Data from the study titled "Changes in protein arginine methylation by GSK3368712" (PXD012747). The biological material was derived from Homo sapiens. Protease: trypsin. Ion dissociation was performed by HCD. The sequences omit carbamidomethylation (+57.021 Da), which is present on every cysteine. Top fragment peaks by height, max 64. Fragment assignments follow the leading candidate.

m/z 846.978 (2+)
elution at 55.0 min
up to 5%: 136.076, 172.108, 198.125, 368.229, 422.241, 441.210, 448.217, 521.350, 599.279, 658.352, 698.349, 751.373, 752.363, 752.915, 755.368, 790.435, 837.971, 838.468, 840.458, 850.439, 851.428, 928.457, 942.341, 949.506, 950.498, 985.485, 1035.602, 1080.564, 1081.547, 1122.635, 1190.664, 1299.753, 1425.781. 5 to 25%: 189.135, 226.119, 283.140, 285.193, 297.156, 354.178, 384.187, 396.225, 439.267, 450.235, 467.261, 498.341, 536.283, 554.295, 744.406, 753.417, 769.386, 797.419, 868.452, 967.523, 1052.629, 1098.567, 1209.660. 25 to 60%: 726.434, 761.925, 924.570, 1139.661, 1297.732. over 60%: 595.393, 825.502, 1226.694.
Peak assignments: 189.14 (y1 +R[Methyl]), 498.34 (y4 +PLV), 595.39 (y5 +P), 726.43 (y6 +M), 825.50 (y7 +V), 924.57 (y8 +V), 1052.63 (y9 +Q), 1139.66 (y10 +S), 1226.69 (y11 +S), 1297.73 (y12 +A), 1425.78 (y13 +Q), 761.93 (y14^2+ +P), 790.44 (y15^2+ +G), 396.23 (b4), 467.26 (b5 +A), 554.30 (b6 +S), 769.39 (b8 +SQ), 868.45 (b9 +V), 967.52 (b10 +V), 1098.57 (b11 +M), 172.11 (y1-17), 1035.60 (y9-17), 1122.64 (y10-17), 1209.66 (y11-17), 752.92 (y14-18^2+), 753.42 (y14-17^2+), 450.24 (b5-17), 536.28 (b6-18), 751.37 (b8-18), 752.36 (b8-17), 850.44 (b9-18), 851.43 (b9-17), 949.51 (b10-18), 950.50 (b10-17), 368.23 (a4), 439.27 (a5), 840.46 (a9), 837.97 (p-18^2+), 838.47 (p-17^2+), 198.13 (internal PQ-28), 226.12 (internal PQ), 283.14 (internal GPQ), 297.16 (internal PQA), 354.18 (internal GPQA), 384.19 (internal PQAS), 599.28 (internal PQASSQ)
Candidate sequences: {"LGPQASSQVVMPPLVR[Methyl]": "very high, 99%"}
PTMs: methylation on R16 | Theoretical neutral mass: 1691.9393 Da | Cleavages seen: 13 of 15 | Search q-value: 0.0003 | From protein: Transcriptional repressor p66-alpha (GATAD2A, Q86YP4) | Position in protein: 234-249